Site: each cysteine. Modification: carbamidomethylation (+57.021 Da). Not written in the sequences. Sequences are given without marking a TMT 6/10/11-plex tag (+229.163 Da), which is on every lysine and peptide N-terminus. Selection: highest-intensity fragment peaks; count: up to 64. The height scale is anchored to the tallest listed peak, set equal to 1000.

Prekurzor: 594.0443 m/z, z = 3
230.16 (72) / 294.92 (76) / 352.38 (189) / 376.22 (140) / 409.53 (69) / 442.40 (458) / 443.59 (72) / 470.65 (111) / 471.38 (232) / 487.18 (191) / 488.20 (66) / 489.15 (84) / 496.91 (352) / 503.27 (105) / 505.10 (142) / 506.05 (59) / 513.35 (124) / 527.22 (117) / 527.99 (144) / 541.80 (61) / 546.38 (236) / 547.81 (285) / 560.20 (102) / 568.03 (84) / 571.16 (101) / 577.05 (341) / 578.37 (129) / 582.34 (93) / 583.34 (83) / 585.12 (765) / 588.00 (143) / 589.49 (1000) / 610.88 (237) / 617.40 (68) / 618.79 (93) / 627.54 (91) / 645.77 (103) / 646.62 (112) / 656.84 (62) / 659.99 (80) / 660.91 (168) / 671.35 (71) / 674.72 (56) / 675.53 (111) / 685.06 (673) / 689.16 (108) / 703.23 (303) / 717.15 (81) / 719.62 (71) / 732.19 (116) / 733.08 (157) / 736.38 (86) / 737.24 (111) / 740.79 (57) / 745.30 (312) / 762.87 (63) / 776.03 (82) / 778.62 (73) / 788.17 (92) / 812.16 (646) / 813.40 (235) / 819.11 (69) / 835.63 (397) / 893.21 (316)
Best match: LKYEVEALK
Confidence: very strong
Mods: only the fixed ones
Formula: C75[13C]12H145N14[15N]3O21
Monoisotopic mass: 1779.1115 Da
Precursor error: -0.2 ppm
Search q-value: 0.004
Protein match: Nuclear distribution protein nudE-like 1 (Ndel1, Q9ERR1)
Position in protein: 72-80
Taxon: Mus musculus
Precursor neutral mass: 1779.111 Da
Residues whose order the peaks leave open: K2-E4
Annotation:
230.16 (72) <unknown> / 294.92 (76) <unknown> / 352.38 (189) <unknown> / 376.22 (140) <y1> / 409.53 (69) <unknown> / 442.40 (458) <unknown> / 443.59 (72) <unknown> / 470.65 (111) <unknown> / 471.38 (232) <y2-H2O> / 487.18 (191) <unknown> / 488.20 (66) <unknown> / 489.15 (84) <unknown> / 496.91 (352) <b4 2+> / 503.27 (105) <unknown> / 505.10 (142) <unknown> / 506.05 (59) <unknown> / 513.35 (124) <unknown> / 527.22 (117) <unknown> / 527.99 (144) <unknown> / 541.80 (61) <unknown> / 546.38 (236) <b5 2+> / 547.81 (285) <unknown> / 560.20 (102) <y3> / 568.03 (84) <unknown> / 571.16 (101) <unknown> / 577.05 (341) <unknown> / 578.37 (129) <unknown> / 582.34 (93) <unknown> / 583.34 (83) <unknown> / 585.12 (765) <unknown> / 588.00 (143) <unknown> / 589.49 (1000) <unknown> / 610.88 (237) <b6 2+> / 617.40 (68) <unknown> / 618.79 (93) <unknown> / 627.54 (91) <unknown> / 645.77 (103) <unknown> / 646.62 (112) <b7 2+> / 656.84 (62) <unknown> / 659.99 (80) <unknown> / 660.91 (168) <unknown> / 671.35 (71) <y4-H2O> / 674.72 (56) <unknown> / 675.53 (111) <unknown> / 685.06 (673) <unknown> / 689.16 (108) <unknown> / 703.23 (303) <b8 2+> / 717.15 (81) <unknown> / 719.62 (71) <y8 2+> / 732.19 (116) <unknown> / 733.08 (157) <unknown> / 736.38 (86) <unknown> / 737.24 (111) <unknown> / 740.79 (57) <unknown> / 745.30 (312) <unknown> / 762.87 (63) <unknown> / 776.03 (82) <unknown> / 778.62 (73) <unknown> / 788.17 (92) <unknown> / 812.16 (646) <unknown> / 813.40 (235) <unknown> / 819.11 (69) <unknown> / 835.63 (397) <a3> / 893.21 (316) <unknown>

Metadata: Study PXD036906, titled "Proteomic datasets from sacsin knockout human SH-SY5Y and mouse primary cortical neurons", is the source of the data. The sample derives from Mus musculus. Proteolysis: trypsin. The experiment used CID for fragmentation. Expect fragment mass errors of up to 0.5 m/z.